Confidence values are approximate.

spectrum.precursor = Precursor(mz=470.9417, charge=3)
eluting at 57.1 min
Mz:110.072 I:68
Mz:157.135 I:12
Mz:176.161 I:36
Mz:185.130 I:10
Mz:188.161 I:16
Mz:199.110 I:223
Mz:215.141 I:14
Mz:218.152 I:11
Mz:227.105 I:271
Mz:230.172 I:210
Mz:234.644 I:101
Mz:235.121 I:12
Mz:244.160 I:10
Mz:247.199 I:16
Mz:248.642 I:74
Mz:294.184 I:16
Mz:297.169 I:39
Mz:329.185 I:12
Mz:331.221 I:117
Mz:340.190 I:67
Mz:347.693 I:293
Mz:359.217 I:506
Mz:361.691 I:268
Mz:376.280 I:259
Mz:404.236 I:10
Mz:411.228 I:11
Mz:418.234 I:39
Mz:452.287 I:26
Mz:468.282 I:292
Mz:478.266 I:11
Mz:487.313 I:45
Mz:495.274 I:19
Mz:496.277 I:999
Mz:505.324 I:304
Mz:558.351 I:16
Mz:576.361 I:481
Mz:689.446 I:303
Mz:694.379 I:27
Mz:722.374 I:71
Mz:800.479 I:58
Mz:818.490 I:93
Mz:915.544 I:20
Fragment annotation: y1 at 376.280; y2 at 505.324; y3 at 576.361; y4 at 689.446; y5 at 818.490; y6 at 915.544; b1 at 359.217; b2 at 496.277; b2²⁺ at 248.642; b3²⁺ at 297.169; b4 at 722.374; b4²⁺ at 361.691; b5²⁺ at 418.234; y2-H2O at 487.313; y2-H2O²⁺ at 244.160; y3-H2O at 558.351; y5-H2O at 800.479; b2-H2O at 478.266; a1 at 331.221; a2 at 468.282; a4 at 694.379; int LA-CO at 157.135; int LA at 185.130; int PE-CO at 199.110; int PE at 227.105; int HP at 235.121; int PEL at 340.190; int PELA at 411.228; imm H at 110.072; intact tag at 230.172
Proposed sequence: (+229.16)-EHPELAEK(+229.16)
Chance of being right: 0.99
Mods: a TMT 6/10/11-plex tag on the N-terminus and a TMT 6/10/11-plex tag on K8
Calculated mass: 1409.7920 Da
Mass error: +8.0 ppm
Intensity explained: 90%
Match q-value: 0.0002
Protein match: Uncharacterized protein (Dhaf_0723, B8FW01)
Species: Desulfitobacterium hafniense
Precursor neutral mass: 1409.803 Da

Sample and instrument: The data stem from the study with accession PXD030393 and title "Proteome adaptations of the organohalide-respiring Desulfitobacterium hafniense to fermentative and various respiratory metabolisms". Derived from Desulfitobacterium hafniense DCB-2. Conditions of this sample: strain: DCB-2; material: cells; extract: OFF-Gel peptide fraction; fraction: 02. The proteins were cleaved with trypsin. For these measurements the instrument was Orbitrap Fusion Lumos and fragmentation was done by HCD.